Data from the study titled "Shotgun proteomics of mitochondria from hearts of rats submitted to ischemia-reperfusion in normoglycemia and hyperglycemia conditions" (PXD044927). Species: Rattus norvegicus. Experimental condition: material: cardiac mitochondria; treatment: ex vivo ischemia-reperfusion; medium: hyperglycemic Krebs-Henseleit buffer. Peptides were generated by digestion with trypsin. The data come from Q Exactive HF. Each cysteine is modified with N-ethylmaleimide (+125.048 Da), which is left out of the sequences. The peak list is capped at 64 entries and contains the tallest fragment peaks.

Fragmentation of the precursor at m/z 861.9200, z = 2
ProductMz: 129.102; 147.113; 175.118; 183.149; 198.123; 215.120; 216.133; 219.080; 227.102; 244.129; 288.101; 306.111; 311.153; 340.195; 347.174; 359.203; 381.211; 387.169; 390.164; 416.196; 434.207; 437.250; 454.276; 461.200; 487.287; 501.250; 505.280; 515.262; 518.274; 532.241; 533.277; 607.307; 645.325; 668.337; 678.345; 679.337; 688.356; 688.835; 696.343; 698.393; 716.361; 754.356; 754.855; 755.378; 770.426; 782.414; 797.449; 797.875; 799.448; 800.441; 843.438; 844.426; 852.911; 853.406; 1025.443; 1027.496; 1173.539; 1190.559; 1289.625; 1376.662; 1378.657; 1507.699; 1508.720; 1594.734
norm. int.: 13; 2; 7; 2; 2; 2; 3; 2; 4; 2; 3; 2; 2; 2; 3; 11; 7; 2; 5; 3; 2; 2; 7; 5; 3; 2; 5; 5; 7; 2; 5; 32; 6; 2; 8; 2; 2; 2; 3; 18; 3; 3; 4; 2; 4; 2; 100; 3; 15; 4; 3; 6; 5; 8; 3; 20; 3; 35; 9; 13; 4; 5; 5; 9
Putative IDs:
- KSMSVYCTPNKPSR (secure)
Theoretical neutral mass: 1721.8229 Da; Bond coverage: 10 of 13; Residues whose order the peaks leave open: P9-K11, P12-S13
Peaks accounted for: 175.118 y_1; 198.123 b_2-H2O; 216.133 b_2; 219.080 int SM; 288.101 int SMS-H2O; 306.111 int SMS; 340.195 int PNK; 347.174 b_3; 359.203 y_3; 416.196 b_4-H2O; 434.207 b_4; 437.250 int PNKP; 505.280 a_5; 515.262 b_5-H2O; 533.277 b_5; 645.325 y_10^2+; 688.835 y_11^2+; 696.343 b_6; 698.393 y_6; 754.356 y_12^2+; 754.855 y_12^2+ iso1; 782.414 y_7-NH3; 797.875 y_13^2+; 799.448 y_7; 852.911 p-H2O^2+; 853.406 p-NH3^2+; 1025.443 b_8; 1027.496 y_8; 1173.539 y_9-NH3; 1190.559 y_9; 1289.625 y_10; 1376.662 y_11; 1507.699 y_12; 1594.734 y_13